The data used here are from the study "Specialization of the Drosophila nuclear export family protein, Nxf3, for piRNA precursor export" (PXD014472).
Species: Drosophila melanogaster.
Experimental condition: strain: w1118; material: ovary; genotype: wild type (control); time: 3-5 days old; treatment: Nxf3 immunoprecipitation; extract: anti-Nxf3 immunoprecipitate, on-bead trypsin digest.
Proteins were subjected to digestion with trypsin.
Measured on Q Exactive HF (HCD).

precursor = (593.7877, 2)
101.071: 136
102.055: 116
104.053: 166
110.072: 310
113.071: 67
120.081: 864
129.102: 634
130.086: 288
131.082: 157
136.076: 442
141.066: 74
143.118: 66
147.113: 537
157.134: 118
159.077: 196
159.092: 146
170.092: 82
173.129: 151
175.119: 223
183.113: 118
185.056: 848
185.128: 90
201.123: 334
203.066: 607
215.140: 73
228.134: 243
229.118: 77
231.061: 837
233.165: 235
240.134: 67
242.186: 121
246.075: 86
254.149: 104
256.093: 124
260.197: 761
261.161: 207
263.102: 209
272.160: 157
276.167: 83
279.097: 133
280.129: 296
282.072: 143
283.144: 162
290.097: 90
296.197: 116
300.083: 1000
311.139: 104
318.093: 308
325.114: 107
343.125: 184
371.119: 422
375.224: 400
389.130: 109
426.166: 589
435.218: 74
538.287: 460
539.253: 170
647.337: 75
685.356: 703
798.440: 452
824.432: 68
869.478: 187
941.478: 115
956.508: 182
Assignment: DDSALFYDLK
Confidence: secure
Other possibilities: n/a
Elemental formula: C54H79N11O19 | Share of listed intensity explained: 73% | Bonds covered: 8 of 9 | Precursor neutral mass: 1185.561 Da | Order taken from the database: none
Fragment annotation: y_1 at 147.113; y_2 at 260.197; y_3 at 375.224; y_4 at 538.287; y_5 at 685.356; y_6 at 798.440; y_7 at 869.478; y_8 at 956.508; b_2 at 231.061; b_3 at 318.093; b_4 at 389.130; y_1-18 at 129.102; y_1-17 at 130.086; y_2-18 at 242.186; b_3-18 at 300.083; b_4-18 at 371.119; a_2 at 203.066; a_3 at 290.097; int(SA-28) at 131.082; int(SA-18) at 141.066; int(AL-28) at 157.134; int(SA) at 159.077; int(AL) at 185.128; int(DL-28) at 201.123; int(DL) at 229.118; int(LF-28) at 233.165; int(SAL-18) at 254.149; int(LF) at 261.161; int(SAL) at 272.160; int(YD) at 279.097; int(FY-28) at 283.144; int(FY) at 311.139; int(FYD) at 426.166; int(LFYD) at 539.253; imm(F) at 120.081; imm(Y) at 136.076